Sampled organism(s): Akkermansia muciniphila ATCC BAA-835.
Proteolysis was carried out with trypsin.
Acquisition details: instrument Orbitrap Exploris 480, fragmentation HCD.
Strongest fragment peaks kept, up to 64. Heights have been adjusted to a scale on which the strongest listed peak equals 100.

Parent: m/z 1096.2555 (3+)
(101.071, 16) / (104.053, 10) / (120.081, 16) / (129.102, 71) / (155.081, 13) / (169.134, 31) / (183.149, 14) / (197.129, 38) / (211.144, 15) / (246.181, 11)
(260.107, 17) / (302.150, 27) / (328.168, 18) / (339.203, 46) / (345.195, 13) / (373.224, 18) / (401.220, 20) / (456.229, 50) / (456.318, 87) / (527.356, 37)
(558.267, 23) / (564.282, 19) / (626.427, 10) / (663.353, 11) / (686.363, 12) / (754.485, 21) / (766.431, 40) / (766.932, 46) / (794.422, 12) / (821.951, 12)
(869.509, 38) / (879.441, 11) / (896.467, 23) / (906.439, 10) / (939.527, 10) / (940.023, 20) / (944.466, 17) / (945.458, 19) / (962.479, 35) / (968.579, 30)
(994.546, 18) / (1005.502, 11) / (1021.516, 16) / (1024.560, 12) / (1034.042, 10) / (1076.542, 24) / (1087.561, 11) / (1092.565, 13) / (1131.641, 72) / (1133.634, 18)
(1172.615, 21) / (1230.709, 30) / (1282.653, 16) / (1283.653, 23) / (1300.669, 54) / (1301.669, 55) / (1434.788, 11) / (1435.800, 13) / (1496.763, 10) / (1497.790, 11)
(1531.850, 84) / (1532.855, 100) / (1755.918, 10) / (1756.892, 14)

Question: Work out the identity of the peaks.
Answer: {"246.181": "y2 +VK", "456.318": "y4 +PL", "527.356": "y5 +A", "626.427": "y6 +V", "754.485": "y7 +Q", "869.509": "y8 +D", "968.579": "y9 +V", "1131.641": "y10 +Y", "1230.709": "y11 +V", "1434.788": "y13 +GF", "1531.850": "y14 +P", "766.431": "y14^2", "962.479": "b8", "1172.615": "b10 +PL", "1300.669": "b11 +Q", "129.102": "y1-H2O", "821.951": "y15-NH3^2", "944.466": "b8-H2O", "1282.653": "b11-H2O", "1283.653": "b11-NH3", "155.081": "int(PG)", "169.134": "int(PV-CO)", "183.149": "int(PL-CO)", "197.129": "int(PV)", "211.144": "int(PL)", "260.107": "int(MQ)", "302.150": "int(PGF)", "328.168": "int(PVM)", "339.203": "int(QPL)", "373.224": "int(FKP)", "401.220": "int(PGFV)", "456.229": "int(QPVM)", "558.267": "int(PAFNQ)", "564.282": "int(PGFVY)", "663.353": "int(PGFVYV)", "101.071": "immonium Q", "104.053": "immonium M", "120.081": "immonium F", "766.932": "y14^2 13C", "1301.669": "b11 13C", "1435.800": "y13 13C", "1532.855": "y14 13C"}

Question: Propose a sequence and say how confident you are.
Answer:
* EFKPAFNQPLQPVMQPGFVYVDQVAPLVK, near certain